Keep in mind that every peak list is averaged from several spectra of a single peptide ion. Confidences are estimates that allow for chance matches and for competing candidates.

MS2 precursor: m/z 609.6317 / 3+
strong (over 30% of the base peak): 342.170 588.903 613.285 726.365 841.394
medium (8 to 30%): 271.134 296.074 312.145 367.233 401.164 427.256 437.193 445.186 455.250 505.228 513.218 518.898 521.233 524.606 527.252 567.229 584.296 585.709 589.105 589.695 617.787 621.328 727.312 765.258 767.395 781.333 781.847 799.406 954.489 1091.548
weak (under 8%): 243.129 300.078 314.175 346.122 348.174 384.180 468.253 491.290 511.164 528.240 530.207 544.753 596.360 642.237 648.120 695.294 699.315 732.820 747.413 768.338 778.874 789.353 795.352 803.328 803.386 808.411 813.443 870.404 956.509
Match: GAAAAIEDSSIDIGDFFK [almost certain, 99%]
Mods: none; Chemical formula: C81H123N19O29; Theoretical neutral mass: 1825.8734 Da; Share of listed intensity explained: 46%; Bond coverage: 9 of 17; Taxon: Zea mays
Explained peaks:
  243.129 IE internal
  271.134 b4
  314.175 a5
  342.170 b5
  401.164 DIGD internal
  427.256 a6
  445.186 IEDS internal
  455.250 b6
  584.296 b7
  613.285 y5
  699.315 b8
  726.365 y6
  768.338 b9-H2O
  778.874 y14++
  841.394 y7
  954.489 y8

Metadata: The origin of the sample is Zea mays. How were the ions fragmented? By CID.